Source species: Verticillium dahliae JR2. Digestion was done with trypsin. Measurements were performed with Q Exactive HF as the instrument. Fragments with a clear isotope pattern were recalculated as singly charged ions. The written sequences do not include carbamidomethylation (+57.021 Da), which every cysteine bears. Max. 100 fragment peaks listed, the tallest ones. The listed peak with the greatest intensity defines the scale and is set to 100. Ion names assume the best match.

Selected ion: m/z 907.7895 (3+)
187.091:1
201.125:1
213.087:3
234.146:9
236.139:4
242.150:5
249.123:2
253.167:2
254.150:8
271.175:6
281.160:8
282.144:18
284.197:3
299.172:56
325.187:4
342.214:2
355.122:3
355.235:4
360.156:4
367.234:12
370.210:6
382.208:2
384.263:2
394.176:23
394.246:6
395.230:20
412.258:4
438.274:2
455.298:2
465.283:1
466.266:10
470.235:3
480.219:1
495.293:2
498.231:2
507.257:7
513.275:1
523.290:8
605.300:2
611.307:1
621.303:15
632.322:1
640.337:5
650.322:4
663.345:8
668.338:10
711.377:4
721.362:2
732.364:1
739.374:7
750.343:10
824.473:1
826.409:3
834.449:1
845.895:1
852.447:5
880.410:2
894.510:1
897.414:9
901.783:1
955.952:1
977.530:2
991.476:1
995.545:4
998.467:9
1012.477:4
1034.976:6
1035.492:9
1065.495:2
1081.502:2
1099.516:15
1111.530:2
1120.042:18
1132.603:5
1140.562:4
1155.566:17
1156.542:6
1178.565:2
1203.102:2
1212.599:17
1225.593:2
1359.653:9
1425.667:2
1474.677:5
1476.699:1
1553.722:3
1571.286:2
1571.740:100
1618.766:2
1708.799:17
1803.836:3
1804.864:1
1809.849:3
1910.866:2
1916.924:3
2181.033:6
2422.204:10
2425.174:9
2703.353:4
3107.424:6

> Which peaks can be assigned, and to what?
- y2 +SK, 234.146
- y3 +C, 394.176
- y4 +L, 507.257
- y5 +N, 621.303
- y6 +E, 750.343
- y7 +F, 897.414
- y8 +T, 998.467
- y9 +T, 1099.516
- y10 +L, 1212.599
- y11 +F, 1359.653
- y12 +D, 1474.677
- y13 +P, 1571.740
- y14 +H, 1708.799
- y15 +T, 1809.849
- y16 +T, 1910.866
- y16^2, 955.952
- y17^2 +A, 991.476
- y18^2 +S, 1034.976
- y20^2 +GL, 1120.042
- y21^2 +A, 1155.566
- b3 +QGI, 299.172
- b4 +L, 412.258
- y9-18, 1081.502
- y13-18, 1553.722
- y14-18^2, 845.895
- y20-17^2, 1111.530
- y22-18^2, 1203.102
- b3-18, 281.160
- b3-17, 282.144
- b4-18, 394.246
- b4-17, 395.230
- b5-18, 465.283
- b5-17, 466.266
- b6-17, 523.290
- b10-18, 894.510
- b11-18, 995.545
- b12-18, 1132.603
- a3, 271.175
- a4, 384.263
- precursor-18^3, 901.783
- int(LS), 201.125
- int(PD), 213.087
- int(LAG), 242.150
- int(TF), 249.123
- int(GIL), 284.197
- int(GILA), 355.235
- int(PDF), 360.156

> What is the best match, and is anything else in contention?
QGILAGLSATTHPDFLTTFENLCSK
Probability correct: 99%

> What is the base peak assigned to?
The signal at m/z 1571.740 corresponds to y13, namely the last 13 residues (PDFLTTFENLCSK), charge 1+.

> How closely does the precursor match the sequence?
Calculation gives m/z 907.7899, hence an error of -0.5 ppm.

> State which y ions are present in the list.
y2, y3, y4, y5, y6, y7, y8, y9, y10, y11, y12, y13, y14, y15, y16, y17, y18, y20 and y21.

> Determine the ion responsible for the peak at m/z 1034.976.
The peak at m/z 1034.976 belongs to y18^2, i.e. the last 18 residues (SATTHPDFLTTFENLCSK), charge 2+.